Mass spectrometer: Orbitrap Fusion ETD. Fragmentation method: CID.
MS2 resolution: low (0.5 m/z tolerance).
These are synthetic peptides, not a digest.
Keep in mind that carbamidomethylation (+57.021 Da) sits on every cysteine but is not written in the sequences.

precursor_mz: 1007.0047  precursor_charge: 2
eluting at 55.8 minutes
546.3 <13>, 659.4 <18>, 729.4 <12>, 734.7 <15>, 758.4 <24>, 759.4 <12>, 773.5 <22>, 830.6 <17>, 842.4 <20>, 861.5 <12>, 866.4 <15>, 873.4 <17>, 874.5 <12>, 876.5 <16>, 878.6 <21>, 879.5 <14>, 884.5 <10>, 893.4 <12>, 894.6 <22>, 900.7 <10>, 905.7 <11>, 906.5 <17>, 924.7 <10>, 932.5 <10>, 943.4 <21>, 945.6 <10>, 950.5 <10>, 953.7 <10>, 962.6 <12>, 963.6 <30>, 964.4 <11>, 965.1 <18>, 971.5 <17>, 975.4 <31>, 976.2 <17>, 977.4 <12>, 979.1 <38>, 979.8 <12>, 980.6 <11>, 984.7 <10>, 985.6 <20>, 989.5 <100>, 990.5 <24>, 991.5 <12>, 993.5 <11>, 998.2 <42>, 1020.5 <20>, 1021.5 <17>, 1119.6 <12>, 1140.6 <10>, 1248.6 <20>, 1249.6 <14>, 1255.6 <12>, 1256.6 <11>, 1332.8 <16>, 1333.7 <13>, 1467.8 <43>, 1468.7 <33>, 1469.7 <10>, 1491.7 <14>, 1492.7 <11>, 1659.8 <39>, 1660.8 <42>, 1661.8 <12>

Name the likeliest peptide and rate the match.
QGAPPAGWEVFDVWQGLR
Reliability: confident
Other contenders: none

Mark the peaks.
| m/z | ion |
|---|---|
| 659.4 | y5 |
| 758.4 | y6 |
| 873.4 | y7 |
| 1020.5 | y8 |
| 1119.6 | y9 |
| 1248.6 | y10 |
| 1491.7 | y12 |
| 1659.8 | y14 |
| 830.6 | y14^2 |
| 993.5 | b10 |
| 1140.6 | b11 |
| 1255.6 | b12 |
| 876.5 | b9-H2O |
| 866.4 | a9 |
| 998.2 | precursor-H2O^2 |
| 759.4 | y6 13C |
| 874.5 | y7 13C |
| 1249.6 | y10 13C |
| 1256.6 | b12 13C |
| 1492.7 | y12 13C |
| 1660.8 | y14 13C |

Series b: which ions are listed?
b10, b11 and b12.

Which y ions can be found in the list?
y5, y6, y7, y8, y9, y10, y12 and y14.

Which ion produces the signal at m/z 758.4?
The peak at m/z 758.4 belongs to y6, i.e. the last 6 residues (VWQGLR), charge 1+.